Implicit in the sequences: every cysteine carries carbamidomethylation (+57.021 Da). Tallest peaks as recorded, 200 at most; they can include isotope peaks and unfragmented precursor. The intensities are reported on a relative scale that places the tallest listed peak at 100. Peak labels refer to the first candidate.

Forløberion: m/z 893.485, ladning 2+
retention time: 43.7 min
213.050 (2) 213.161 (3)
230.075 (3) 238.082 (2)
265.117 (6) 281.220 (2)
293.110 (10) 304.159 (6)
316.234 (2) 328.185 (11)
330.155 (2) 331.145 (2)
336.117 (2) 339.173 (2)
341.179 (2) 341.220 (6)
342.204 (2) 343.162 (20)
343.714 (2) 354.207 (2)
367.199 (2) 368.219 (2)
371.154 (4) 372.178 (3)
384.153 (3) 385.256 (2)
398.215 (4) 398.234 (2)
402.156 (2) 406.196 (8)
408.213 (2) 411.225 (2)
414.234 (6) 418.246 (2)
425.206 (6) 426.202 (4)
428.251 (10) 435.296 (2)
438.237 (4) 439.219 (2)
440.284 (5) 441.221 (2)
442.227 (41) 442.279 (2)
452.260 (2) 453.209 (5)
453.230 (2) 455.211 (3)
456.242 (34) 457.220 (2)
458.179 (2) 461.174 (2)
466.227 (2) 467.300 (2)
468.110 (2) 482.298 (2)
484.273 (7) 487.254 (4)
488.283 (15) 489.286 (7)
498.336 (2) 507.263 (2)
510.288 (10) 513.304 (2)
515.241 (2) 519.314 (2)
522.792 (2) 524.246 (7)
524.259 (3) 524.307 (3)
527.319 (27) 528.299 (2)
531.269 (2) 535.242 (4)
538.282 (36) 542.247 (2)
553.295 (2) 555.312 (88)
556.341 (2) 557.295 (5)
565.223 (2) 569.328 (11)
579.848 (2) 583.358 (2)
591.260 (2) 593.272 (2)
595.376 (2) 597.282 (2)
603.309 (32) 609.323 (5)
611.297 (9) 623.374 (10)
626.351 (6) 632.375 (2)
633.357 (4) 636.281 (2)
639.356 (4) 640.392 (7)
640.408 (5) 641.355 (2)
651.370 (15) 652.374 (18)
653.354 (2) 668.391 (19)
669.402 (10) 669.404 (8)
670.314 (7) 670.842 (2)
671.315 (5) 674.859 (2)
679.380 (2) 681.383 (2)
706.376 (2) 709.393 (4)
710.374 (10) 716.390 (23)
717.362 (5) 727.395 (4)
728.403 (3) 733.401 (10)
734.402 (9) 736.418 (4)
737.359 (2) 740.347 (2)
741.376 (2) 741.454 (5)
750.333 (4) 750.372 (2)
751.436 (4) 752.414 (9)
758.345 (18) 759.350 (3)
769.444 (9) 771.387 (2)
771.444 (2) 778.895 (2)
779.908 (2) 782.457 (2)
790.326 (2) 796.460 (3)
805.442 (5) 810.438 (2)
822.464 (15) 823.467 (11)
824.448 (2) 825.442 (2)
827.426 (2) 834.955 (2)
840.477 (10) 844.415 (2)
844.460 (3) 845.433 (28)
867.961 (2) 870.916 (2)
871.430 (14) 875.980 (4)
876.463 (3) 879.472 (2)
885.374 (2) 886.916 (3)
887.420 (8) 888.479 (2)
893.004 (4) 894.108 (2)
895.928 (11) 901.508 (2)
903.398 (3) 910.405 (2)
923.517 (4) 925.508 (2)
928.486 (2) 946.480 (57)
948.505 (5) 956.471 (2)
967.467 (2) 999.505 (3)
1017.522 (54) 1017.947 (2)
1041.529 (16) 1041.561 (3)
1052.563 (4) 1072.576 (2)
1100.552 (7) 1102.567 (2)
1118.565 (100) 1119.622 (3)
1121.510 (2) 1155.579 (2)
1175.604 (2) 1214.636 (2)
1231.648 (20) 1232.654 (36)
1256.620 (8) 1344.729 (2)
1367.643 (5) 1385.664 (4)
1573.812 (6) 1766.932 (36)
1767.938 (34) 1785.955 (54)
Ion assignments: 213.161 (b2); 230.075 (internal DN); 304.159 (y2); 328.185 (b3); 341.220 (internal NLL); 343.162 (internal IDN); 414.234 (a4); 425.206 (b4-NH3); 442.227 (b4); 456.242 (internal IDNL); 488.283 (y4); 489.286 (y4 isotope); 527.319 (a5); 538.282 (b5-NH3); 555.312 (b5); 603.309 (y5); 651.370 (b6-NH3); 668.391 (b6); 716.390 (y6); 751.436 (b7-H2O); 752.414 (b7-NH3); 769.444 (b7); 778.895 (y14-NH3++); 822.464 (b8-H2O); 823.467 (b8-H2O isotope); 827.426 (y7-H2O); 840.477 (b8); 845.433 (y7); 923.517 (b9-H2O); 946.480 (y8); 999.505 (y9-H2O); 1017.522 (y9); 1052.563 (b10-H2O); 1100.552 (y10-H2O); 1118.565 (y10); 1231.648 (y11); 1344.729 (y12); 1573.812 (y14); 1785.955 (parent)
Suggested sequence: VIDNLLTATEIDALER
Certainty: 99%
Chemical formula: C77H132N20O28; Theoretical neutral mass: 1784.9520 Da; Explained intensity: 54%; Backbone bonds with an ion: 12 of 15; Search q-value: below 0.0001; Residues the ladder does not order: V1-I2, A13-L14, E15-R16

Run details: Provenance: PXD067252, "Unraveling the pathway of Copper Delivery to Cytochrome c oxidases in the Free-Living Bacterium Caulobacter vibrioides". The sample originates from Caulobacter vibrioides NA1000. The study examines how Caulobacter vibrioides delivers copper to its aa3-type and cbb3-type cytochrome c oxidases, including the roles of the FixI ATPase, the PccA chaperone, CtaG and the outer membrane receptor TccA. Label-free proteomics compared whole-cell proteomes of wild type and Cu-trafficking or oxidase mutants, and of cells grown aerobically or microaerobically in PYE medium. Conditions of this sample: strain: NA1000; material: whole cells. Protease used: trypsin. Measurements were performed with timsTOF Pro as the instrument.